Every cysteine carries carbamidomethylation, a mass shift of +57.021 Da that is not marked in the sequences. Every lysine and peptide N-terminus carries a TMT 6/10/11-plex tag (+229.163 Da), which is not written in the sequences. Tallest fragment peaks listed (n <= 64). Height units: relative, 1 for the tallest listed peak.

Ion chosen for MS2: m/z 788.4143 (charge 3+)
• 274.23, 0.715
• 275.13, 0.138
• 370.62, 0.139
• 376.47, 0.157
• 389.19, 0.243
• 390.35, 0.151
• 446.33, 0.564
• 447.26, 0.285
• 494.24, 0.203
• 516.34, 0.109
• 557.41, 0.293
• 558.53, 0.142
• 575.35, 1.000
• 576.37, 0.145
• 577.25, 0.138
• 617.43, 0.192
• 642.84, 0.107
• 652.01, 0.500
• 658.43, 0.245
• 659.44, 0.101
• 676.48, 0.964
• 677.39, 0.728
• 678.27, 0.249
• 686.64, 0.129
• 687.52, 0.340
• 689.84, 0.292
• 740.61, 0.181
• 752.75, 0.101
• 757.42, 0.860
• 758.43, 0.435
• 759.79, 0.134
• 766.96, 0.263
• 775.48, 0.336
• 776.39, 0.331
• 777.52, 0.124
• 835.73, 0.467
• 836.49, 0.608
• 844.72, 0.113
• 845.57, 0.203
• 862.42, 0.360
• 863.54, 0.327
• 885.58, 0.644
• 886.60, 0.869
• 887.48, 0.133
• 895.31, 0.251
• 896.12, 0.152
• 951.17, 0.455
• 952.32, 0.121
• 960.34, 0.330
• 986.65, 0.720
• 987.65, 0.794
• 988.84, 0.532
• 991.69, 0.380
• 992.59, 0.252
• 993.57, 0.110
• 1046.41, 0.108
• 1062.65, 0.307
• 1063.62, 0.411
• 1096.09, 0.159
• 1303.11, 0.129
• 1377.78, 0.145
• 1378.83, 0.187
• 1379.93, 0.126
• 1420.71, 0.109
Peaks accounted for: y(2) 274.23 | y(3) 389.19 | y(4) 446.33 | b(3) 557.41 | b(3) isotope 558.53 | y(5) 575.35 | y(5) isotope 576.37 | b(4) 658.43 | b(4) isotope 659.44 | y(6) 676.48 | b(5) or y(7)-H2O 757.42 | y(7) 775.48 | b(14)-H2O(2+) 835.73 | b(14)(2+) or y(16)-H2O(2+) 844.72 | y(8) 862.42 | b(6) 885.58 | b(15)(2+) or y(17)-H2O(2+) 895.31 | b(7) 986.65 | y(9) 991.69 | y(9) isotope 992.59 | y(10) 1062.65 | y(13) 1377.78
Top hit: DVITVQTPAFAESVTEGDVR - 99%
Chemical formula: C100[13C]4H168N25[15N]O36
Precursor mass error: -0.4 ppm
Share of listed intensity explained: 45%
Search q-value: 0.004
Termini: one end was not made by the enzyme
Order not shown by the fragments: D1-I3, V5-Q6, P8-F10, V19-R20

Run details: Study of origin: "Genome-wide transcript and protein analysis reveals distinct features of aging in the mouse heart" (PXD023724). Sample source (organism): Mus musculus. Conditions of this sample: strain: Diversity Outbred; material: heart; mixed in run: 10 mice of ages 6, 12 and 18 months, both sexes. Proteins were proteolysed with trypsin. Instrument = Orbitrap Fusion; fragmentation = CID. Fragments were measured at unit resolution, so match them within 0.5 m/z.